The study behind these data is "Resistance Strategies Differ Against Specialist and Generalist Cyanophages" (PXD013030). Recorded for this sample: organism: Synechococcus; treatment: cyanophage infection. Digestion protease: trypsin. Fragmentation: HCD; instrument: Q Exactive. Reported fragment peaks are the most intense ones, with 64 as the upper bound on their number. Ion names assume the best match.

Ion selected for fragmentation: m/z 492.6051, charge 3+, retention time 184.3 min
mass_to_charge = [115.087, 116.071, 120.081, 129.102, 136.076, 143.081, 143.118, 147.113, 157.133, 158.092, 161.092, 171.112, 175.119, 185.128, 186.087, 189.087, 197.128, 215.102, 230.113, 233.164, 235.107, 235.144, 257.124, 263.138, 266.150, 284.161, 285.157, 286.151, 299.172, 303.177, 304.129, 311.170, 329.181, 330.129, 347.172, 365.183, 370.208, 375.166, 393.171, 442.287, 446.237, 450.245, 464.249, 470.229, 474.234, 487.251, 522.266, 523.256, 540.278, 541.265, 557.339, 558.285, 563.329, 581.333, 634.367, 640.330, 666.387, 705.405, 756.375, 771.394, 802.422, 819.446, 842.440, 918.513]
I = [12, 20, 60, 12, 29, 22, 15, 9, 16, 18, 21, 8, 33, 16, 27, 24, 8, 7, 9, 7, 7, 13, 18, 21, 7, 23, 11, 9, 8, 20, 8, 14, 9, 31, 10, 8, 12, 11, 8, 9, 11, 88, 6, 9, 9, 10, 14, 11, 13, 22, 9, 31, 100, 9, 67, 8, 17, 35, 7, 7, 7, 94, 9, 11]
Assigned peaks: 175.12 (y1+); 303.18 (y2+); 450.25 (y3+); 563.33 (y4+); 634.37 (y5+); 705.41 (y6+); 819.45 (y7+); 918.51 (y8+); 189.09 (b2+); 487.25 (b5+); 558.29 (b6+); 771.39 (b8+); 842.44 (b9+); 158.09 (y1-NH3+); 286.15 (y2-NH3+); 802.42 (y7-NH3+); 284.16 (b3-H2O+); 470.23 (b5-NH3+); 540.28 (b6-H2O+); 541.27 (b6-NH3+); 640.33 (b7-NH3+); 161.09 (a2+); 115.09 (int AA-CO); 143.08 (int AA); 143.12 (int AV-CO); 157.13 (int LA-CO); 171.11 (int AV); 185.13 (int LA); 186.09 (int AN); 257.12 (int ANA); 285.16 (int NAV); 299.17 (int LAN); 370.21 (int LANA); 120.08 (imm. F)
Likeliest peptide: STLANAVNAALFQR
Posterior probability: 0.99
Alternatives: none
PTMs: none | Formula: C64H106N20O20 | Monoisotopic mass: 1474.7892 Da | Error: +2.9 ppm | Share of listed intensity explained: 72% | Bond coverage: 10 of 13 | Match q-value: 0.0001 | Observed mass: 1474.793 Da | Order taken from the database: S1-T2, L3-N5